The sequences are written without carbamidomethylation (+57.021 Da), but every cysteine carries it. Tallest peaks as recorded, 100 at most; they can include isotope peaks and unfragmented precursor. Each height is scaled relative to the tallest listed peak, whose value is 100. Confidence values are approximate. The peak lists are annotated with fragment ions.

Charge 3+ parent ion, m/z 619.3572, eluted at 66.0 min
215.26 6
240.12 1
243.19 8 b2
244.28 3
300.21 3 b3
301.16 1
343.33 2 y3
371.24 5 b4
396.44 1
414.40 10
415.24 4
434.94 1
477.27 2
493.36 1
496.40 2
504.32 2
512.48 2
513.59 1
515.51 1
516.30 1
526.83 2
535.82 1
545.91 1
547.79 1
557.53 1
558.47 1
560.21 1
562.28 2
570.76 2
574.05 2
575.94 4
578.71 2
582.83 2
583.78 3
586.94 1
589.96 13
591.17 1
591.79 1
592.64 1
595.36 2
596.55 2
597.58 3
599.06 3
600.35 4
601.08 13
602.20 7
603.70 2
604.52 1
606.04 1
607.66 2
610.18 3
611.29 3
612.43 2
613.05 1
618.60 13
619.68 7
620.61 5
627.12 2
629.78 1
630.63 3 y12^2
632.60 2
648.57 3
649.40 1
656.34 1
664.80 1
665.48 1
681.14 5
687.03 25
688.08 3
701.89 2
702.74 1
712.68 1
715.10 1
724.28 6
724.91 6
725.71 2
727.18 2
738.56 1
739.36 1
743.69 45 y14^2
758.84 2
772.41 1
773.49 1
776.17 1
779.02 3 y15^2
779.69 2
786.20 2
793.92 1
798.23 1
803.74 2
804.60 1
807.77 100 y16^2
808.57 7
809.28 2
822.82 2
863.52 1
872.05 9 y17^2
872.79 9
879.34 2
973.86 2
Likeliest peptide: IEGAPEGTKGISLFIVPK
Probability: 99%
Mods: none | Elemental formula: C86H142N20O25 | Calculated monoisotopic mass: 1855.0455 Da | Error: +2.3 ppm | Bond coverage: 6 of 17

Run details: Protein digestion was performed with trypsin. MS/MS acquired on LTQ Orbitrap Elite. Fragment m/z values are accurate only to about 0.5.